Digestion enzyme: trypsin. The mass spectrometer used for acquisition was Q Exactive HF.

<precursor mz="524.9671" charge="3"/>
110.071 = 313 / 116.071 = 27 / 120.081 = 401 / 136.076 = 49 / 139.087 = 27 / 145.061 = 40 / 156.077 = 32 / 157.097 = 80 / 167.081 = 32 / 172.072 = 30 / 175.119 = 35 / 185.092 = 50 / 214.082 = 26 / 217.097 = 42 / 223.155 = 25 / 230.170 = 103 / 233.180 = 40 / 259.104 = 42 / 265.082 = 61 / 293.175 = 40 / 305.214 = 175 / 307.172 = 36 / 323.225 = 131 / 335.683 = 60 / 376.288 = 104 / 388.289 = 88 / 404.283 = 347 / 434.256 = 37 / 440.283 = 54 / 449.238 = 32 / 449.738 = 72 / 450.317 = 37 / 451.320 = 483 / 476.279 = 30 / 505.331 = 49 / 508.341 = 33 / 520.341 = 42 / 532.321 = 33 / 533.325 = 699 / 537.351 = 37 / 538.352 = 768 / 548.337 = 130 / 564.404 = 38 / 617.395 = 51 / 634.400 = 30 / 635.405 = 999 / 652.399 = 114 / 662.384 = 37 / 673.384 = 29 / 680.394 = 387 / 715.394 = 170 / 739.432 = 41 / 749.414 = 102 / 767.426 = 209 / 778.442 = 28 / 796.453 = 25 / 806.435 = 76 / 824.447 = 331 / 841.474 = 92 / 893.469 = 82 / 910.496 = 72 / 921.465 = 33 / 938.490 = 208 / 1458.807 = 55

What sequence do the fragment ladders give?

Charge 3+ and m/z 524.9671 put the neutral mass of the precursor at 1571.879 Da.

Here is the y series, read from the C-terminus and starting from water plus a proton (19.018):
y1 451.320: +432.302 = K(+304.21)
y2 538.352: +87.032 = S
y3 635.405: +97.053 = P
MH+ exceeds the last y ion by 937.48, corresponding to a gap of unknown composition

b series, read from the N-terminus, starting from a proton (1.007):
b1 404.283: +403.276 = V with the terminal +304.21
b2 533.325: +129.042 = E
b3 680.394: +147.069 = F
b4 767.426: +87.032 = S
b5 824.447: +57.021 = G
b6 938.490: +114.043 = N
Last b ion to whole peptide (MH+, less water): 616.39 = a gap of unknown composition

The matched peptide is [TMTpro]-VEFSGNPSK[TMTpro], calculated mass 1571.880 Da.

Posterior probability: 99%
Peak labels:
imm F	120.081
int SG	145.061
int PS-28	157.097
int PS-18	167.081
int GN	172.072
int PS	185.092
int SGN	259.104
intact tag	305.214
a1	376.288
b1	404.283
y1	451.320
a2	505.331
y2-18	520.341
b2	533.325
y2	538.352
y3-18	617.395
y3	635.405
a3	652.399
b3-18	662.384
b3	680.394
a4	739.432
b4-18	749.414
b4	767.426
a5	796.453
b5-18	806.435
b5	824.447
a6	910.496
b6-17	921.465
b6	938.490